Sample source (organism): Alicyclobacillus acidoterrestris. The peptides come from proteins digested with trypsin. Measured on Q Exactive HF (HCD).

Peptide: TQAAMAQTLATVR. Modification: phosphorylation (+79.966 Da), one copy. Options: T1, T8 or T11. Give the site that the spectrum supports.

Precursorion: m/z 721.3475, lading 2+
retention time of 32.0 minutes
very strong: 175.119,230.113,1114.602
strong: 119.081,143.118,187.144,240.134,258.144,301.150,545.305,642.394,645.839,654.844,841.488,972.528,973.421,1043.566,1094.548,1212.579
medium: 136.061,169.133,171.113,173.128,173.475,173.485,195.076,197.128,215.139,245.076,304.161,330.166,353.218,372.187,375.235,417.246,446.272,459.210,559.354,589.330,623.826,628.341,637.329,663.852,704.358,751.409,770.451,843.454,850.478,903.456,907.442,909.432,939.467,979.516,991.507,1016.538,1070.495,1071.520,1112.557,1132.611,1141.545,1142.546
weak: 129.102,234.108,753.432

The evidence from y3 at 375.235, y4 at 446.272 and y5 at 559.354 fits T8 and not T11. T8 accounts for b2 at 230.113, b3 at 301.150 and y11 at 1212.579, which T1 cannot do. The site is T8, that is, TQAAMAQT[Phospho]LATVR.

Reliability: confident
Fragment assignments: y1 = 175.119, b2 = 230.113, b3 = 301.150, b4 = 372.187, y3 = 375.235, y4 = 446.272, y5 = 559.354, y6-H3PO4 = 642.394, y7-H3PO4 = 770.451, y8-H3PO4 = 841.488, y8 = 939.467, y9-H3PO4 = 972.528, y10-H3PO4 = 1043.566, y11-H3PO4 = 1114.602, y10 = 1141.545, y10 iso1 = 1142.546, y11 = 1212.579